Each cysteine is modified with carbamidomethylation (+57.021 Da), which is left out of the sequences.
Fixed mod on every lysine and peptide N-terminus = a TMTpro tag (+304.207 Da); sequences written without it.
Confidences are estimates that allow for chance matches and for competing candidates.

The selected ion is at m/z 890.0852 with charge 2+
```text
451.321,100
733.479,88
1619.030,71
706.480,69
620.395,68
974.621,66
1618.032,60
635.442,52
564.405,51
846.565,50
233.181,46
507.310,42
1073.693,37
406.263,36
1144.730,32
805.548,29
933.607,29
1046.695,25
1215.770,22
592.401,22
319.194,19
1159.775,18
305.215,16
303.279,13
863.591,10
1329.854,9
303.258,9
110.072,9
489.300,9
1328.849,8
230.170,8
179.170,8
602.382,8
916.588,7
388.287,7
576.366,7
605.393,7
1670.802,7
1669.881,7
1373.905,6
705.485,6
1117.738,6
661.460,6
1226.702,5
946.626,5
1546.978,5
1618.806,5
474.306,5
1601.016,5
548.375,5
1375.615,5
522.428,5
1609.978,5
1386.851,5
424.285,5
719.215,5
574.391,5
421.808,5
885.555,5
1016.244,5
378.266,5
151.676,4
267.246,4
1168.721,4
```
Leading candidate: TTILLQVAALK
Confidence in the match: firm, 99%
Not ruled out: none
PTMs: only the fixed ones | Formula: C70[13C]14H149N15[15N]4O21 | Calculated monoisotopic mass: 1778.1527 Da | Precursor mass error: +1.8 ppm | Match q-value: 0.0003 | Protein match: Dedicator of cytokinesis protein 2 (DOCK2, Q92608) | Location: 787-797 | Taxon: Homo sapiens | Precursor neutral mass: 1778.156 Da
Annotated peaks: 305.22 [intact tag], 378.27 [a1], 406.26 [b1], 451.32 [y1], 489.30 [b2-H2O], 507.31 [b2], 564.41 [y2], 592.40 [a3], 602.38 [b3-H2O], 620.40 [b3], 635.44 [y3], 705.49 [a4], 706.48 [y4], 733.48 [b4], 805.55 [y5], 846.57 [b5], 916.59 [y6-NH3], 933.61 [y6], 946.63 [a6], 974.62 [b6], 1046.70 [y7], 1073.69 [b7], 1144.73 [b8], 1159.78 [y8], 1215.77 [b9], 1328.85 [b10], 1329.85 [b10 isotope], 1373.91 [y10]

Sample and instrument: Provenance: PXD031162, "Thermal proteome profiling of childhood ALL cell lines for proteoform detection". Sample species: Homo sapiens. Thermal proteome profiling of 20 childhood B cell precursor acute lymphoblastic leukemia cell lines was used to detect functional proteoform groups from peptide melting curves and to link proteoform thermal stability to drug sensitivity. Each TMTpro 16-plex set combines eight heating temperatures (41–63 °C) of two cell lines and was deeply fractionated by HiRIEF before LC-MS/MS. Conditions of this sample: material: cells; health: childhood B cell precursor acute lymphoblastic leukemia; extract: soluble protein after heat treatment; fraction: 57. Cleavage enzyme: trypsin. Data were collected with HCD fragmentation on Q Exactive HF.